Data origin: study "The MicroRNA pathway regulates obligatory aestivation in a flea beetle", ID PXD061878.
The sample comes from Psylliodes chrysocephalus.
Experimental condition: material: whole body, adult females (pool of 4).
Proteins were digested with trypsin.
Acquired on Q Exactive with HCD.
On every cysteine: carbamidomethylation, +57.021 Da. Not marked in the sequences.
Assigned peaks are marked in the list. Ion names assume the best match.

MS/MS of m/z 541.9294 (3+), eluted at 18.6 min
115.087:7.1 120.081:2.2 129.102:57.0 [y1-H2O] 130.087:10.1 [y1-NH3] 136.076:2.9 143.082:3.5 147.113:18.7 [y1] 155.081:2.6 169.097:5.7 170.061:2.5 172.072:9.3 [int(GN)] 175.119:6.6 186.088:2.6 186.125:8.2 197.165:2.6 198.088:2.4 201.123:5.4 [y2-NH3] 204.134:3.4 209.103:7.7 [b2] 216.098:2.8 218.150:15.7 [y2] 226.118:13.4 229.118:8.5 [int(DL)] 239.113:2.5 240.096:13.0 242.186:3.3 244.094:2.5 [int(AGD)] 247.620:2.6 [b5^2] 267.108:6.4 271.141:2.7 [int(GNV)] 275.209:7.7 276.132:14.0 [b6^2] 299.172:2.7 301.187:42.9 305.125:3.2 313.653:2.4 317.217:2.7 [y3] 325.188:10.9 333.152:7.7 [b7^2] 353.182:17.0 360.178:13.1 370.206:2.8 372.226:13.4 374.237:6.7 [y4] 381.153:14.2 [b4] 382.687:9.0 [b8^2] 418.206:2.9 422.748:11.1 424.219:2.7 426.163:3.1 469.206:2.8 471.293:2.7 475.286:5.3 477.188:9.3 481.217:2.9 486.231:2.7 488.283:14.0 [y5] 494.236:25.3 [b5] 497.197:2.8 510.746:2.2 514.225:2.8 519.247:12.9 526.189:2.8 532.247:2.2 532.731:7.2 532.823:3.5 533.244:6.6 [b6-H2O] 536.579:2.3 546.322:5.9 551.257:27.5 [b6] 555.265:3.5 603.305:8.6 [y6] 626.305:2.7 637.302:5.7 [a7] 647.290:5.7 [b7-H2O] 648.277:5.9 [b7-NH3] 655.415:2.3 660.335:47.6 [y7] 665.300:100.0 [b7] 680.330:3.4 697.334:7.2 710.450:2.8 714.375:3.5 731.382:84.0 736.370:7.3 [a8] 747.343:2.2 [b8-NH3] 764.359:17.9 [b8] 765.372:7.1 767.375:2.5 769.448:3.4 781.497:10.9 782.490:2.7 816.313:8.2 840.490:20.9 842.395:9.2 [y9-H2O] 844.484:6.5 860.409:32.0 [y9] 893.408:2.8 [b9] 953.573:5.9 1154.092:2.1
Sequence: HAGDLGNVEAGDNGVAK (0.99)
Formula: C66H106N22O26 | Bond coverage: 14 of 16 | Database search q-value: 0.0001 | Residues whose order the peaks leave open: H1-A2, G3-D4
Likely interfering peptide: KIANAIVAPGK/2 at m/z 541.34, with y2 204.134, b2 242.186, y3 301.187, y4 372.226, y5 471.293, y7 655.415, b7 710.450, b8 781.497, y9 840.490, y10 953.573